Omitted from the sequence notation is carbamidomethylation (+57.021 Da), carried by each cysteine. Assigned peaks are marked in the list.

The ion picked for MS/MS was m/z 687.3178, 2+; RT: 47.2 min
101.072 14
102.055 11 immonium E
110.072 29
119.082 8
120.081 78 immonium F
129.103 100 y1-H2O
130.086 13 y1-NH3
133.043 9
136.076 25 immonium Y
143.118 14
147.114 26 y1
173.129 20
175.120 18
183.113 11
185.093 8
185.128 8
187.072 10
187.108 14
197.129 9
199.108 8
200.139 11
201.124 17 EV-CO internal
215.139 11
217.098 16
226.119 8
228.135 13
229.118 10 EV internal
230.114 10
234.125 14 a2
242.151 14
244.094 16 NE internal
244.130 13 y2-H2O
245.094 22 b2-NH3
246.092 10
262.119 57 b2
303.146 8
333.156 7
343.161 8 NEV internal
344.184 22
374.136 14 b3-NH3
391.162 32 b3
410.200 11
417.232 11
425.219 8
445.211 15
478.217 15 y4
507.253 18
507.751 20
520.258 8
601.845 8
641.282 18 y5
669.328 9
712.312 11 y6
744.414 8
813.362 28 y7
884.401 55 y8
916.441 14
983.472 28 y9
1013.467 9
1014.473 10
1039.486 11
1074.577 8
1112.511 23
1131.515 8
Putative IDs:
1. FNEVATAYSEDK - secure
Mods: none | Precursor mass error: +4.6 ppm | Share of listed intensity explained: 55% | Bonds covered: 8 of 11 | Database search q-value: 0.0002 | Protein's organism: Nematostella vectensis | Stretches of unproven order: F1-N2, S9-D11

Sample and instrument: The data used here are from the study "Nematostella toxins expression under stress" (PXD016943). Sample: Nematostella vectensis. Three female polyps per tube frozen in liquid nitrogen, lysed in 8 M urea/400 mM ammonium bicarbonate, centrifuged, BCA assay; 10 µg protein analysed by LC-MS/MS on Q Exactive Plus, label-free quantification, technical triplicates. Sample conditions: material: whole polyps (3 females pooled); strain: North Carolina population; treatment: control (20 °C, normal conditions). For digestion, trypsin was used. Fragmentation: HCD.